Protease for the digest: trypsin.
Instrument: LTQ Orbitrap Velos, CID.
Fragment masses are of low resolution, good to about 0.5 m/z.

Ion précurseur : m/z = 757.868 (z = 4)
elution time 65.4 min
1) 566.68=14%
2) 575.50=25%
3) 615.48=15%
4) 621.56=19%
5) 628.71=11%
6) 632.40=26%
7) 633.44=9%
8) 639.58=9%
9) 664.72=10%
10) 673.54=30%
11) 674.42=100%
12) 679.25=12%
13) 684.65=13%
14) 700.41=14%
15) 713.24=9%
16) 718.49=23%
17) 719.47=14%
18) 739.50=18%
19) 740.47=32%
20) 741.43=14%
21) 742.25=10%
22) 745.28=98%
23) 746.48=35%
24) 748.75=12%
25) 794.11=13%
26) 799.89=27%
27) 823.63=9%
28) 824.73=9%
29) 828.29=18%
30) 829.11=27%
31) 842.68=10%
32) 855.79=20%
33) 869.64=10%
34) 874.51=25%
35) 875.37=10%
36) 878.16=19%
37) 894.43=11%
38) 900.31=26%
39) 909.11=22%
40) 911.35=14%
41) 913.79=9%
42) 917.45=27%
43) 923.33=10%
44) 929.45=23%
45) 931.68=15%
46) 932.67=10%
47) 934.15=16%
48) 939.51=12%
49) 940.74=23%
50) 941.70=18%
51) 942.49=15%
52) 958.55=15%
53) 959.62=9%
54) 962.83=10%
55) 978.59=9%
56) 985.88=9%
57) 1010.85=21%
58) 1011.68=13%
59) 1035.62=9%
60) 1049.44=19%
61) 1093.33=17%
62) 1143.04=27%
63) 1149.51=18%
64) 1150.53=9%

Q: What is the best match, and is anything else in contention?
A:
1) IDDRYDAEGNPVYFVQSTNVLSVDSPK (99%)

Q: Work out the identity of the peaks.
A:
  632.40 y6
  745.28 y7
  958.55 y9
  842.68 y15^2+
  940.74 y17^2+
  1149.51 b10
  575.50 b10^2+
  673.54 b12^2+
  878.16 b15^2+
  633.44 y6 13C
  959.62 y9 13C
  1150.53 b10 13C